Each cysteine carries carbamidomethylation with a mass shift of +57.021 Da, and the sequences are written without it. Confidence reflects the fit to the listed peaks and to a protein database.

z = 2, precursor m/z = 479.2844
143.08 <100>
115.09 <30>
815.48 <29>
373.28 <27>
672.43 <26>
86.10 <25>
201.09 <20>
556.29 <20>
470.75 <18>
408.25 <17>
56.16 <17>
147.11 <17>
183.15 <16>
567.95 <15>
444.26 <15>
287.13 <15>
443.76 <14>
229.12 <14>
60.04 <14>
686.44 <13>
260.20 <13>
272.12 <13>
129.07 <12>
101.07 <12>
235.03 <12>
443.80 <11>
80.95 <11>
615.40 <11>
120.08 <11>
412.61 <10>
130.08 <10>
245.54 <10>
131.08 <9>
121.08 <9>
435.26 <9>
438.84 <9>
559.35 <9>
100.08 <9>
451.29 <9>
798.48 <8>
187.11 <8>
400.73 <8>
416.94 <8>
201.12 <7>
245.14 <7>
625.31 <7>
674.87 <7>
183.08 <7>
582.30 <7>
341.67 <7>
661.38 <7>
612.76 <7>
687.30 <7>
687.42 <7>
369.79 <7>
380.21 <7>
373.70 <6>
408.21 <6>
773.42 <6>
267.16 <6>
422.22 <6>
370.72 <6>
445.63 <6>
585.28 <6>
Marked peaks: 147.11 -> y1, 260.20 -> y2, 373.28 -> y3, 615.40 -> y5, 686.44 -> y6, 815.48 -> y7, 408.25 -> y7++, 443.76 -> y8++, 143.08 -> b2, 272.12 -> b3, 585.28 -> b6, 435.26 -> y8-NH3++, 115.09 -> a2, 86.10 -> L/I immonium, 444.26 -> y8++ isotope
Putative peptide: AAEAELLIK
Conf.: 99%
Modified residues: none
Formula: C43H76N10O14
Matched intensity: 41%
Stretches of unproven order: E5-L6

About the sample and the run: This one is from Morus alba. Sample details: material: suspension culture cells; extract: total protein, phenol extraction, tryptic digest; treatment: control (unelicited); time: 24 h. The enzyme used for digestion was trypsin. Fragmentation: CID; instrument: 6550 iFunnel Q-TOF LC/MS.